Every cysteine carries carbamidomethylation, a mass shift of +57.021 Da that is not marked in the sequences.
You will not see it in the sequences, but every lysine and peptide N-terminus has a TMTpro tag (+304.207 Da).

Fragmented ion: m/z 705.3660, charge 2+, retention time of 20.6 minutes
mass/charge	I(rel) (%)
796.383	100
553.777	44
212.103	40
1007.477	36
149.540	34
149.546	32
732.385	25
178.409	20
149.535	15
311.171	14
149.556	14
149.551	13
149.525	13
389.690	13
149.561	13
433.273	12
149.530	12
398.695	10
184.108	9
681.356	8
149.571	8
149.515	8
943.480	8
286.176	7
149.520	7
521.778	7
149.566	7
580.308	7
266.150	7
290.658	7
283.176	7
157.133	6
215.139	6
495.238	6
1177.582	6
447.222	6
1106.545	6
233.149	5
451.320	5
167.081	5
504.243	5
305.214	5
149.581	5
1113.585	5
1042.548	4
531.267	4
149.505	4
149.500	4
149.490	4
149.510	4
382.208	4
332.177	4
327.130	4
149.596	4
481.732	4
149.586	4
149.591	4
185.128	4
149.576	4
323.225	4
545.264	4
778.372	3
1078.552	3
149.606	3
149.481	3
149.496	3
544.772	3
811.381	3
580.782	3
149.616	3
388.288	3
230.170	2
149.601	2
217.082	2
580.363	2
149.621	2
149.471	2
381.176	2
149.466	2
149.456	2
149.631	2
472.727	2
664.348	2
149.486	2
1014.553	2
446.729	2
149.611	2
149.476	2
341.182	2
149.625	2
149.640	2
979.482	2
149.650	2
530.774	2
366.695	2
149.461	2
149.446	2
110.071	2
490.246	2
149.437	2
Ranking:
1. QM(+15.99)TDPNVALT - almost certain
Mods: oxidation on M2 | Calculated mass: 1408.7193 Da | Share of listed intensity explained: 35% | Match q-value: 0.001 | Source protein: 26S proteasome non-ATPase regulatory subunit 13 (PSMD13, Q9UNM6) | Protein positions: 86-95 | Taxon: Homo sapiens | Precursor neutral mass: 1408.717 Da | Cleavage: one end was not made by the enzyme | Order not fixed by the main ion series: P5-N6, L9-T10
Assignments: [(233.149, "y2"), (433.273, "b1"), (580.308, "b2"), (681.356, "b3"), (796.383, "b4"), (1007.477, "b6"), (1106.545, "b7"), (1177.582, "b8"), (215.139, "y2-H2O"), (286.176, "y3-H2O"), (732.385, "b4-CH4SO"), (778.372, "b4-H2O"), (943.480, "b6-CH4SO"), (1042.548, "b7-CH4SO"), (1113.585, "b8-CH4SO"), (979.482, "a6"), (1078.552, "a7"), (311.171, "internal PNV"), (327.130, "internal DPN"), (382.208, "internal PNVA"), (305.214, "intact tag")]

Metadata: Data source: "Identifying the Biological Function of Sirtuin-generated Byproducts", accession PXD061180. Sample species: Homo sapiens. Sample conditions: strain: HCT116; material: cell lysate; extract: soluble fraction after 48-58 °C heat gradient; multiplexed treatments: water control, O-acetyl-ADP-ribose, ADP-ribose, nicotinamide, NAD, AMP (1 mM each). The digesting enzyme was trypsin. The fragmentation method was HCD, and the measurements were made on Orbitrap Fusion Lumos.